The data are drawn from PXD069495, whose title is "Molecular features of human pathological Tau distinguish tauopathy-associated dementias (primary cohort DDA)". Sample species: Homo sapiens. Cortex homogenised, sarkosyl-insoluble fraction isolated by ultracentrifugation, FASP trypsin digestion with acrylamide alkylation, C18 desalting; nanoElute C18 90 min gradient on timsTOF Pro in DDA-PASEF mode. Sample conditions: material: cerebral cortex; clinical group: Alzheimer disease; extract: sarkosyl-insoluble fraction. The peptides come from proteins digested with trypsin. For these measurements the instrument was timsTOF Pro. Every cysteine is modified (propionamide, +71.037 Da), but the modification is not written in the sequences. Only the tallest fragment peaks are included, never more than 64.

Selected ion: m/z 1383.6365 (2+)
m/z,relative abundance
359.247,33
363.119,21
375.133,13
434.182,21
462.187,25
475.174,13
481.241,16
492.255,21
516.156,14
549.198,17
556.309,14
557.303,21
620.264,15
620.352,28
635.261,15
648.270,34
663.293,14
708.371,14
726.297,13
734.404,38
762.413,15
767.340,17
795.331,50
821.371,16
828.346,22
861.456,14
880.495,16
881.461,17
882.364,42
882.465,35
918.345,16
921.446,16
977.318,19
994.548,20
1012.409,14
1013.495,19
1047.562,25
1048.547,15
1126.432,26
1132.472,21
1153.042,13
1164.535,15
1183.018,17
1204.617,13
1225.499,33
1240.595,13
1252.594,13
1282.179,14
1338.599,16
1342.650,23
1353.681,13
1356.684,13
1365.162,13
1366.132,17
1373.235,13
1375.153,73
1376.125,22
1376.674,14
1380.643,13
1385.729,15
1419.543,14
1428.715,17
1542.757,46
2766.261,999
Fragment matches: y3 +LAR (359.247), y5 +NF (620.352), y6 +N (734.404), y7 +F (881.461), y8 +I (994.548), y10 +DM (1240.595), y12 +ST (1428.715), y19 2+ (1153.042), b3 +CGM (363.119), b4 +V (462.187), b5 +W (648.270), b6 +F (795.331), b7 +S (882.364), b9 +ED (1126.432), b10 +V (1225.499), b11 +L (1338.599), a5 (620.264), a6 (767.340), parent-NH3 2+ (1375.153), parent (2766.261)
Assignment: CGMVWFSEDVLSTDMIFNNFLAR (99%)
Elemental formula: C124H184N30O36S3 | Theoretical neutral mass: 2765.2652 Da | Share of listed intensity explained: 67% | Bonds covered: 14 of 22 | From protein: Cytoplasmic dynein 1 heavy chain 1 (DYNC1H1, Q14204) | Location: 2359-2381 | Observed mass: 2765.258 Da | Residues whose order the peaks leave open: C1-M3, E8-D9, S12-T13, D14-M15, N19-F20, L21-R23